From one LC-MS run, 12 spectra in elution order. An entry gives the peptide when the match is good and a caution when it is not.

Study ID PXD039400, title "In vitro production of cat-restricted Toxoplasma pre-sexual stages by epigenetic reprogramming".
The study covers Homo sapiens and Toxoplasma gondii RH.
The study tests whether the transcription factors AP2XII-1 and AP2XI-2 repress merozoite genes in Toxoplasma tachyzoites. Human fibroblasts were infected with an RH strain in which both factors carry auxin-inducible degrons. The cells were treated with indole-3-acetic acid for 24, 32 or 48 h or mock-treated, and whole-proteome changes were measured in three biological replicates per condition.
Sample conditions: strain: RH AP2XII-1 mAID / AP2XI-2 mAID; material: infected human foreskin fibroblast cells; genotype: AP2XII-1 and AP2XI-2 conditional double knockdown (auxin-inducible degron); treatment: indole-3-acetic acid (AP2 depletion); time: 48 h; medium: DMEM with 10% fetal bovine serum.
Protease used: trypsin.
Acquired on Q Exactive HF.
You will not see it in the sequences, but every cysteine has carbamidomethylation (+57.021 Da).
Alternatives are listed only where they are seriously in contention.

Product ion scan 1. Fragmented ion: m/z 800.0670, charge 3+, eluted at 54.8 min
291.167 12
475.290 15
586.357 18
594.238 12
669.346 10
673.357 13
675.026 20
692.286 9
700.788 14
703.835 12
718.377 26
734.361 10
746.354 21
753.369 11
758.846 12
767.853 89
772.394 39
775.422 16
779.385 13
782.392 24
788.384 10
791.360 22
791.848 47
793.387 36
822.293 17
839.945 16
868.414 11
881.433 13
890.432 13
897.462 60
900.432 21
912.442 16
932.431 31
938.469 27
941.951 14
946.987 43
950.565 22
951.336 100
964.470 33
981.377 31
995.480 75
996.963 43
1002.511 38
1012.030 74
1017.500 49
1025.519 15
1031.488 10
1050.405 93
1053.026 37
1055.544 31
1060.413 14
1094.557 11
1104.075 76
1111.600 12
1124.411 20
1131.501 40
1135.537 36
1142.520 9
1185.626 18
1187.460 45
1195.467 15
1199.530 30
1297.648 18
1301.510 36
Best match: QTM(+15.99)QVDEHARPQTTLEQLQK as its M+1 isotope
Estimated confidence: 0.70
Competing matches: other 0.30
Fragment assignments: 897.462 y15^2+ | 946.987 y16^2+ | 996.963 b17-17^2+ | 1002.511 y17-17^2+ | 932.431 b16-18^2+ | 938.469 y16-17^2+ | 1185.626 y10 | 839.945 y14^2+ | 775.422 y13^2+ | 868.414 b15-17^2+

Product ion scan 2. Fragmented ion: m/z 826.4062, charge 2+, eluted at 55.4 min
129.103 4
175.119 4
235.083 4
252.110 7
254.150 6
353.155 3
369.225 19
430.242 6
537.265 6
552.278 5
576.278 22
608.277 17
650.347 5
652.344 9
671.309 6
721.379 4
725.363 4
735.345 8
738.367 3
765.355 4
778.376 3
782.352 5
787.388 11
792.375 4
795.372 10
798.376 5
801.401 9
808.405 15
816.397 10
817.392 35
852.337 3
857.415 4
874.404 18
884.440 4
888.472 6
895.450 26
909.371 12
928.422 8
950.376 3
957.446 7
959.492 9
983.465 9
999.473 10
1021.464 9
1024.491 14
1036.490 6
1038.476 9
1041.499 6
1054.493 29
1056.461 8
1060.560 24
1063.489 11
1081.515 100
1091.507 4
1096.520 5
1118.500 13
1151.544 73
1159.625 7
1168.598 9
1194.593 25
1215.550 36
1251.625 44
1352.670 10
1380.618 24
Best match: GSGPTGLGESSALSSSTR as its M+1 isotope
Estimated confidence: 0.99
Molecular formula: C65H111N21O29
Calculated monoisotopic mass: 1649.7857 Da
Stretches of unproven order: G1-G3, S14-T17
Fragment assignments: 1081.515 y11 | 1251.625 y13 | 817.392 parent-17^2+ | 895.450 y9 | 1194.593 y12 | 1024.491 y10 | 1063.489 y11-18 | 1352.670 y14 | 537.265 y5 | 552.278 b7-18 | 650.347 y6 | 1096.520 b13-18 | 175.119 y1 | 725.363 y15^2+ | 721.379 y7

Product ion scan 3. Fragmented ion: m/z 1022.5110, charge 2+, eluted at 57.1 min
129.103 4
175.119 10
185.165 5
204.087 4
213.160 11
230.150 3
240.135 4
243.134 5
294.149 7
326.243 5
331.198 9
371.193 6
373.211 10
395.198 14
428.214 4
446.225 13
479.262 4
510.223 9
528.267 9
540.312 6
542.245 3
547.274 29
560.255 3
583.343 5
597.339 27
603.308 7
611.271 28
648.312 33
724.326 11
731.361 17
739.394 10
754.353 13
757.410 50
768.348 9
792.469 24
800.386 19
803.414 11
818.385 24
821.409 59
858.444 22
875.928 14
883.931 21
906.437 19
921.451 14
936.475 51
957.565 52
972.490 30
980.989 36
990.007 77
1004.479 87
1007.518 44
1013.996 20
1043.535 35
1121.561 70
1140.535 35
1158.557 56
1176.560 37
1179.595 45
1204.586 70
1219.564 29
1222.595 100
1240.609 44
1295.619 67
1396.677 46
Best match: IVLEQTHDANTPITDTM(+15.99)K as its M+1 isotope
Estimated confidence: 0.99
Molecular formula: C86H143N23O32S
Calculated monoisotopic mass: 2041.9990 Da
Organism: Toxoplasma gondii
Stretches of unproven order: I1-V2, E4-Q5, T6-D8, P12-I13, M17-K18
Fragment assignments: 1222.595 b11 | 990.007 parent-64^2+ | 1204.586 b11-18 | 1121.561 b10 | 1295.619 y12-64 | 821.409 y7 | 936.475 b8 | 757.410 y7-64 | 1396.677 y13-64 | 1007.518 b9 | 1043.535 y10-64 | 547.274 y5-64 | 611.271 y5 | 395.198 y3 | 446.225 y4-64 | 213.160 b2 | 510.223 y4 | 528.267 internal-PITDT | 331.198 y3-64 | 294.149 y2 | 371.193 internal-LEQ | 326.243 b3 | 583.343 b5 | 185.165 a2 | 129.103 y1-18 | 230.150 y2-64

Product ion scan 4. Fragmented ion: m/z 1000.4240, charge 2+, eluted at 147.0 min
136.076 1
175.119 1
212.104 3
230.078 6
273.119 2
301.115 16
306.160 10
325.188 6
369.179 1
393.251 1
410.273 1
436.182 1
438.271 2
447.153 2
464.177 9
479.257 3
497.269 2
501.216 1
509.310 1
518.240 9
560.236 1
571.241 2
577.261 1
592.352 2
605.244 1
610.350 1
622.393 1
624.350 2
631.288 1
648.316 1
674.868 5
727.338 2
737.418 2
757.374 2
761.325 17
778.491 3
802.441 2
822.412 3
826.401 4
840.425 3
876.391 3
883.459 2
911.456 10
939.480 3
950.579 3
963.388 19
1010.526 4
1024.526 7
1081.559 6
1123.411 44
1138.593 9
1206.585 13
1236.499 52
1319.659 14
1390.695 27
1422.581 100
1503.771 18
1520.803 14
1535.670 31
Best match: NDAYIWLCSDNEPDMR as its M+1 isotope
Estimated confidence: 0.99
Molecular formula: C84H123N23O30S2
Calculated monoisotopic mass: 1997.8248 Da
Stretches of unproven order: N1-D2, S9-D10, N11-E12, P13-D14
Fragment assignments: 1422.581 y11 | 1236.499 y10 | 1123.411 y9 | 1535.670 y12 | 963.388 y8 | 761.325 y6 | 301.115 b3 | 306.160 y2 | 518.240 y4 | 464.177 b4 | 230.078 b2 | 447.153 b4-17 | 273.119 a3 | 577.261 b5 | 560.236 b5-17 | 175.119 y1 | 501.216 y4-17 | 436.182 a4 | 136.076 imm Y

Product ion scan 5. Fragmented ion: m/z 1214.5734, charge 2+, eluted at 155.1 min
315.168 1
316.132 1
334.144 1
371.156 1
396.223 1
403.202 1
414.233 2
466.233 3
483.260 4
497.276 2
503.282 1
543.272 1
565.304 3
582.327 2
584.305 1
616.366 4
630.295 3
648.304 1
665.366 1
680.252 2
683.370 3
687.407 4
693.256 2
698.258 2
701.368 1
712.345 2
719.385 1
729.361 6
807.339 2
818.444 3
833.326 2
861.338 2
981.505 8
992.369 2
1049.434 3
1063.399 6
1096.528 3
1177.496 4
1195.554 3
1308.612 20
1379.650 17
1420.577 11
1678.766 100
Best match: GTGVVM(+15.99)SVPSDAPDDYMALQDIK as its M+3 isotope
Estimated confidence: 0.99
Molecular formula: C103H165N25O38S2
Calculated monoisotopic mass: 2424.1189 Da
Stretches of unproven order: G1-V4, M6-S7, P9-D11, P13-D14, Q20-K23
Fragment assignments: 1678.766 y15 | 1308.612 y11 | 1379.650 y12 | 981.505 y8 | 729.361 b8-18 | 687.407 y6 | 616.366 y5 | 630.295 b7-18 | 683.370 b8-64 | 1096.528 y9 | 818.444 y7 | 693.256 internal-PDDYMA | 414.233 b5 | 503.282 y4 | 316.132 internal-VM(+15.99)S-18 | 315.168 b4 | 584.305 b7-64 | 396.223 b5-18 | 371.156 internal-PSDA | 334.144 internal-VM(+15.99)S | 648.304 b7 | 403.202 internal-GVVM(+15.99)

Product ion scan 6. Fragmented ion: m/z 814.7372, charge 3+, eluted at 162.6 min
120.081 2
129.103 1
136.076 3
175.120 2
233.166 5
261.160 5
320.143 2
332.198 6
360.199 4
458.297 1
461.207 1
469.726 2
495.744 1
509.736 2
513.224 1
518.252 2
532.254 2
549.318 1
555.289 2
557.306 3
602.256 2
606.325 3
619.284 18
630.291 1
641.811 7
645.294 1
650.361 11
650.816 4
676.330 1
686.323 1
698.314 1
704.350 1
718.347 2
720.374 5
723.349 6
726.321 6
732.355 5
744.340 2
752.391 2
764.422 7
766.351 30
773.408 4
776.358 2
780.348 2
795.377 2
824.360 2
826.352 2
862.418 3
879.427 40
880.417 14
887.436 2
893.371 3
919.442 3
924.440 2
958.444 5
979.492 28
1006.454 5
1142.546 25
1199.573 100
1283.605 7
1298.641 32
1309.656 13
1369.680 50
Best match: QSEVYHPPPPPAYVLFSGDGQR as its M+1 isotope
Estimated confidence: 0.99
Molecular formula: C112H161N29O33
Calculated monoisotopic mass: 2440.1812 Da
Stretches of unproven order: Q1-H6, P11-A12, G18-D19, G20-Q21
Fragment assignments: 879.427 y8 | 766.351 y7 | 619.284 y6 | 1309.656 y12 | 641.811 b12-18^2+ | 1283.605 b12-17 | 726.321 b6-18 | 723.349 b13-18^2+ | 732.355 b13^2+ | 360.199 y3 | 650.816 b12^2+ | 862.418 y8-17 | 136.076 imm Y | 744.340 b6 | 532.254 y5 | 120.081 imm F | 824.360 b7-17 | 602.256 y6-17 | 752.391 y14^2+ | 509.736 b9-17^2+ | 518.252 b9^2+ | 175.120 y1 | 469.726 b8^2+ | 461.207 b8-17^2+

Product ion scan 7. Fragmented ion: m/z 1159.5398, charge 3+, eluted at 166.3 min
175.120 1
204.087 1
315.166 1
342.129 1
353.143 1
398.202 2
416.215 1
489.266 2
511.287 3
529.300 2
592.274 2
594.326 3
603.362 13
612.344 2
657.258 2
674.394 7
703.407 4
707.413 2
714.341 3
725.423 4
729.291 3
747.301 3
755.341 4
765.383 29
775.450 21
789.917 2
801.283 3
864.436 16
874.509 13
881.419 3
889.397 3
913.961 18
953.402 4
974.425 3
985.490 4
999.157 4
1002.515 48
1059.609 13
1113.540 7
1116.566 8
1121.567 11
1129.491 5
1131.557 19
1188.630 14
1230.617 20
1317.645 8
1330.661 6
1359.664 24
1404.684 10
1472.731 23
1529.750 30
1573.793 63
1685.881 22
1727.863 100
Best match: SADETNEAEASTEASGVVPTPDEEGQVTAPAFLR as its M+1 isotope
Estimated confidence: 0.70
Competing matches: SADETN(+0.98)EAEASTEASGVVPTPDEEGQVTAPAFLR 0.20
Either deamidation, or the instrument picked a heavier isotope.
Fragment assignments, taking the likeliest candidate: 1727.863 y16 | 1529.750 y14 | 765.383 y14^2+ | 775.450 y7 | 913.961 y17^2+ | 864.436 y16^2+ | 1188.630 y11 | 1059.609 y10 | 874.509 y8 | 603.362 y5 | 674.394 y6 | 801.283 b8-17 | 342.129 internal-PDE | 315.166 internal-ASGV | 175.120 y1

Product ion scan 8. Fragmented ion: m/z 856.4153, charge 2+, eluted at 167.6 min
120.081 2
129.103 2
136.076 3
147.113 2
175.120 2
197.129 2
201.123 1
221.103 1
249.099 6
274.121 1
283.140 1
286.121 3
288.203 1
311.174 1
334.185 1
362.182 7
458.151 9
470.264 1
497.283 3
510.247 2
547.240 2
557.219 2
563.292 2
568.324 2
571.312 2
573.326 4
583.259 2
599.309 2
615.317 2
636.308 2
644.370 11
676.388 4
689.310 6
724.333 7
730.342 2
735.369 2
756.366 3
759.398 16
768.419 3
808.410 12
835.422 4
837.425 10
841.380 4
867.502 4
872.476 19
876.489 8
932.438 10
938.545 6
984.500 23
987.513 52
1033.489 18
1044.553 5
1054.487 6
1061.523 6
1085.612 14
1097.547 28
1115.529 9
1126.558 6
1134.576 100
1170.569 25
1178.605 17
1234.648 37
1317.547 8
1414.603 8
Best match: ESSGDVFDIDQEVLR as its M+3 isotope
Estimated confidence: 0.99
Molecular formula: C72H113N19O29
Calculated monoisotopic mass: 1707.7952 Da
Stretches of unproven order: E1-V6, Q11-V13
Fragment assignments: 1134.576 y9 | 987.513 y8 | 872.476 y7 | 759.398 y6 | 644.370 y5 | 458.151 b5-18 | 175.120 y1 | 120.081 imm F | 557.219 b6-18 | 288.203 y2

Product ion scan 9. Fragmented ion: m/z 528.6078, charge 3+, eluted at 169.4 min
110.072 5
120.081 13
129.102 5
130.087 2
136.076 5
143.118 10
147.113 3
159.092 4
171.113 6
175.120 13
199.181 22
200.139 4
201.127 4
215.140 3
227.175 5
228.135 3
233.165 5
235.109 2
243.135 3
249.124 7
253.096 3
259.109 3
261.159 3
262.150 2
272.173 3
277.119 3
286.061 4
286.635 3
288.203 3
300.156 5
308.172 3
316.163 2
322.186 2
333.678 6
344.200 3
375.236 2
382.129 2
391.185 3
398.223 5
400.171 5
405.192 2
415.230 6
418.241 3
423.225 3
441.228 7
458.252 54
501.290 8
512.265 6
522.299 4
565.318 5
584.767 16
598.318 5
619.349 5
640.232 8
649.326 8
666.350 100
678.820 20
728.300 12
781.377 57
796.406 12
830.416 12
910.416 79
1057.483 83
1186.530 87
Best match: LIGIEFEDHAPWR as its M+1 isotope
Estimated confidence: 0.99
Molecular formula: C74H107N19O20
Calculated monoisotopic mass: 1581.7940 Da
Stretches of unproven order: G3-I4, H9-A10, P11-W12
Fragment assignments: 666.350 y5 | 1186.530 y9 | 1057.483 y8 | 910.416 y7 | 781.377 y6 | 458.252 y3 | 199.181 a2 | 678.820 y11^2+ | 584.767 y9-18^2+ | 175.120 y1 | 120.081 imm F | 143.118 internal-IG-28 | 649.326 y5-17 | 441.228 y3-17 | 249.124 internal-EF-28 | 512.265 y4-17 | 333.678 y5^2+ | 171.113 internal-IG | 227.175 b2 | 300.156 internal-GIE | 110.072 imm H | 159.092 imm W | 277.119 internal-EF | 215.140 internal-IE-28 | 243.135 internal-IE | 259.109 internal-EF-18 | 253.096 internal-DH

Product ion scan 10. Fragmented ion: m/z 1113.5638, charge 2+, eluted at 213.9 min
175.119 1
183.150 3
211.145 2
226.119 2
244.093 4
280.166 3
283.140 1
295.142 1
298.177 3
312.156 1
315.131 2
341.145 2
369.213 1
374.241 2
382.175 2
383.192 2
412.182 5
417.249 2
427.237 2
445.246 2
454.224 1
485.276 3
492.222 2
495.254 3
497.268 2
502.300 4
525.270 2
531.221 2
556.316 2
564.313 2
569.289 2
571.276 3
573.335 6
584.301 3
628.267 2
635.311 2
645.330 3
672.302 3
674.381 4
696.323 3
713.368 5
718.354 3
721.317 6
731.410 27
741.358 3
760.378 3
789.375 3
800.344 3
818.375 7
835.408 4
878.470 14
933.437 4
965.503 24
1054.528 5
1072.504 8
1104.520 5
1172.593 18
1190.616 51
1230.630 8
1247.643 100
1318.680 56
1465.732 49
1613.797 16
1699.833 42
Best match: AGDAPISFFAGPQSFGTAQNLK as its M+2 isotope
Estimated confidence: 0.99
Molecular formula: C101H150N26O31
Calculated monoisotopic mass: 2223.0960 Da
Organism: Toxoplasma gondii
Stretches of unproven order: A1-D3, S7-F8, P12-Q13, N20-K22
Fragment assignments: 1247.643 y12 | 1318.680 y13 | 1190.616 y11 | 1465.732 y14 | 1699.833 y16 | 731.410 y7 | 965.503 y9 | 1172.593 y11-18 | 878.470 y8 | 1230.630 y12-17 | 573.335 y5 | 412.182 b5 | 674.381 y6 | 502.300 y4 | 244.093 b3 | 298.177 internal-PIS | 741.358 b8-18 | 280.166 internal-PIS-18 | 183.150 internal-PI-28 | 485.276 y4-17 | 445.246 internal-PISF | 315.131 b4 | 382.175 internal-SFF | 525.270 b6 | 374.241 y3 | 226.119 internal-PQ | 211.145 internal-PI | 497.268 a6 | 556.316 y5-17 | 341.145 internal-GDAP | 283.140 internal-GPQ | 295.142 internal-FF | 369.213 internal-APIS

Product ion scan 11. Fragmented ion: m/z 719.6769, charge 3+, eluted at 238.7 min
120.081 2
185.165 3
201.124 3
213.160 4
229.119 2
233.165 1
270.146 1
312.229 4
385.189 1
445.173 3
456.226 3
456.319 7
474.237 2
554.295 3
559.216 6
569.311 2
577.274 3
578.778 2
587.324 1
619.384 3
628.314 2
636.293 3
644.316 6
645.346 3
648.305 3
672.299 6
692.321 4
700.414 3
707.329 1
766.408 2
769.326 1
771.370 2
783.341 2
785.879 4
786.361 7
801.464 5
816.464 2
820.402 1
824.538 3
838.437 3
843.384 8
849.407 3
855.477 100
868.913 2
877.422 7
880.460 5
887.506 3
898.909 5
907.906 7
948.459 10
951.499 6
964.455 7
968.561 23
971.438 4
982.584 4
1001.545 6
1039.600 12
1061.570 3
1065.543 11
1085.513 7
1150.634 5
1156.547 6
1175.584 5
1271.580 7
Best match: DLLEDWLDAHAGKDWESR as its M+1 isotope
Estimated confidence: 0.99
Molecular formula: C95H138N26O32
Calculated monoisotopic mass: 2154.9970 Da
Organism: Toxoplasma gondii
Stretches of unproven order: D1-L2, W6-L7, K13-D14, W15-R18
Fragment assignments: 948.459 y8 | 843.384 y14^2+ | 907.906 y15^2+ | 1085.513 y9 | 1271.580 y11 | 964.455 y16^2+ | 877.422 y7 | 1156.547 y10 | 898.909 y15-18^2+ | 785.879 y13^2+ | 636.293 y11^2+ | 577.274 y4 | 201.124 a2 | 578.778 y10^2+ | 229.119 b2 | 820.402 y6

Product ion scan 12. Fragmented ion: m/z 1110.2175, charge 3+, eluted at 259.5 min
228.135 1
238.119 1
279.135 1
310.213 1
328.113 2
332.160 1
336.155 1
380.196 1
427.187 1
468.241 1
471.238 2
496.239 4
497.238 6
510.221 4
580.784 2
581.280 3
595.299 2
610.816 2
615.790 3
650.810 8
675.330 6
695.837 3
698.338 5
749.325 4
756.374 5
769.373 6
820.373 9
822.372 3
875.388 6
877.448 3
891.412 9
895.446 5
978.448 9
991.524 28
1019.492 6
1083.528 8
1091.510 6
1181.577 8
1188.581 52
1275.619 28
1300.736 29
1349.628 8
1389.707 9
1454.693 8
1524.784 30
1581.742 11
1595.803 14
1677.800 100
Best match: AVHGMPGNLDPASAAFLPSFASPLSAATGACQGR as its M+2 isotope
Estimated confidence: 0.85
Competing matches: other 0.15
Molecular formula: C144H224N42O45S2
Calculated monoisotopic mass: 3325.5972 Da
Stretches of unproven order: A1-M5, P6-L9, D10-A12, S13-L17, P18-A21, T28-R34
Fragment assignments: 1677.800 y17 | 1188.581 y12 | 1275.619 y13 | 820.373 y8 | 978.448 y10 | 891.412 y9 | 650.810 b14-18^2+ | 497.238 internal-PGNLD | 1091.510 y11 | 749.325 y7 | 496.239 b5 | 877.448 b9 | 615.790 b13-17^2+ | 580.784 b12^2+ | 468.241 a5 | 332.160 internal-PSF | 228.135 internal-NL